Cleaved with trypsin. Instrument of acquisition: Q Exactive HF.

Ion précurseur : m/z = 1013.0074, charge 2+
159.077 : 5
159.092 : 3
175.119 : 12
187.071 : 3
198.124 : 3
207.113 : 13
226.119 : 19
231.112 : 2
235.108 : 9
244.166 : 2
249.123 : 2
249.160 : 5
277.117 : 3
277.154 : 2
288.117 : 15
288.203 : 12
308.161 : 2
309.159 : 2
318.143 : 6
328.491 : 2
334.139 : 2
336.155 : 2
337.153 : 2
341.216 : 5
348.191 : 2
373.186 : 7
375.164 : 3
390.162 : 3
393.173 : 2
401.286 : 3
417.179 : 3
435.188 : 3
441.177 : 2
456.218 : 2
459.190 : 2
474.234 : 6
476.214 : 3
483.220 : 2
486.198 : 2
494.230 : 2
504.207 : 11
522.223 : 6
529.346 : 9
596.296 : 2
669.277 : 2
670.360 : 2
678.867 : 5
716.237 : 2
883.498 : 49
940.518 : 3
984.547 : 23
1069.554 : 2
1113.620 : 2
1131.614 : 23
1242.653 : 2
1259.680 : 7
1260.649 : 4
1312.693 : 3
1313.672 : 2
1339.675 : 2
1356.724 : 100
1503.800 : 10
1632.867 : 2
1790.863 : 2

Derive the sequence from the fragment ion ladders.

Precursor: m/z 1013.0074; charge: 2+; neutral mass: 2024.000 Da.

y ladder (C-terminus first), start = water + proton (19.018):
y1 175.119: +156.101 = R
y2 288.203: +113.084 = L/I
y3 401.286: +113.083 = L/I
y4 529.346: +128.060 = Q
y? 883.498: +354.152 = an unread stretch
y? 984.547: +101.049 = T
y? 1131.614: +147.067 = F
y? 1259.680: +128.066 = Q
y? 1356.724: +97.044 = P
y? 1503.800: +147.076 = F
Last y -> MH+ (whole peptide): 521.21 = an unread stretch

b series, N-terminal residue first, counted from a proton (1.007):
b2 235.108: +234.101 = possibly A + Y, or F + S, or H + P (order not shown)
b3 336.155: +101.047 = T
b4 393.173: +57.018 = G
b5 522.223: +129.050 = E

Sequence with mass gaps: {234.101}TGEFPQFT{354.152}QLLR. Leu and Ile weigh the same, so both are written L.

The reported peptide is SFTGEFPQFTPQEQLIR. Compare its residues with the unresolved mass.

234.101 = SF (calculated 234.100)
354.152 = PQE (calculated 354.154)
The peptide's calculated mass is 2024.000 Da.

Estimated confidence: 0.99
Peak assignments:
  159.077 int TG
  175.119 y1
  187.071 int GE
  198.124 int PQ-CO
  207.113 a2
  226.119 int PQ
  231.112 int FT-H2O
  235.108 b2
  249.123 int FT
  277.117 int EF
  288.117 int TGE
  288.203 y2
  308.161 a3
  318.143 b3-H2O
  334.139 int GEF
  336.155 b3
  373.186 int FPQ
  375.164 b4-H2O
  393.173 b4
  401.286 y3
  435.188 int FTGE
  474.234 int PQFT
  483.220 int PQEQ
  504.207 b5-H2O
  522.223 b5
  529.346 y4
  670.360 y11-NH3²⁺
  678.867 y11²⁺
  883.498 y7
  984.547 y8
  1131.614 y9
  1242.653 y10-NH3
  1259.680 y10
  1356.724 y11
  1503.800 y12